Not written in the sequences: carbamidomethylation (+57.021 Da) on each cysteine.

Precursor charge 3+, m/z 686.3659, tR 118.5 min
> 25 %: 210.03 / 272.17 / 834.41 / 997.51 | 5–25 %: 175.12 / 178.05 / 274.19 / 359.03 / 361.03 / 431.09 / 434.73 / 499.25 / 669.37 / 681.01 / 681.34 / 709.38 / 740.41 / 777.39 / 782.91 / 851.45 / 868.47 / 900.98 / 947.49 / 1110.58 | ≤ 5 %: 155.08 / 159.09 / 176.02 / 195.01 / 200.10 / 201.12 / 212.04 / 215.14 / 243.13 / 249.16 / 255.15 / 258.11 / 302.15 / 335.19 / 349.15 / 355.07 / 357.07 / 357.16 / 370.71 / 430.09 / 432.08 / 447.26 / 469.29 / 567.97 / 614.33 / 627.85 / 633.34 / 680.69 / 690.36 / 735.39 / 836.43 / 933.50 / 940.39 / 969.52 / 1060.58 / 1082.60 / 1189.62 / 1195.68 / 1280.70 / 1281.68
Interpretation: ARLQAEAQELLGYQVDPR (high)
Calculated monoisotopic mass: 2056.0702 Da
Bonds covered: 11 of 17
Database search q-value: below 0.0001
Source protein: Large ribosomal subunit protein mL64 (GADD45GIP1, Q8TAE8)
Location: 154-171
Labelled peaks:
- y2, 272.17
- y7, 834.41
- b9, 997.51
- b10, 1110.58
- y8, 947.49
- y6, 777.39
- b8, 868.47
- y1, 175.12
- b9^2, 499.25
- b6, 669.37
- b7, 740.41
- b8^2, 434.73
- b7^2, 370.71
- b4, 469.29
- y5, 614.33
- b12, 1280.70
- int. QA, 200.10
- int. EL-CO, 215.14
- y2-NH3, 255.15
- y10, 1189.62
- int. QE, 258.11
- b6^2, 335.19
- precursor-NH3^3, 680.69
- y9, 1060.58
- int. EL, 243.13
- int. GYQ, 349.15

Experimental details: The study covers Homo sapiens and Mus musculus. Cleaved with trypsin. Spectrometer: Q Exactive.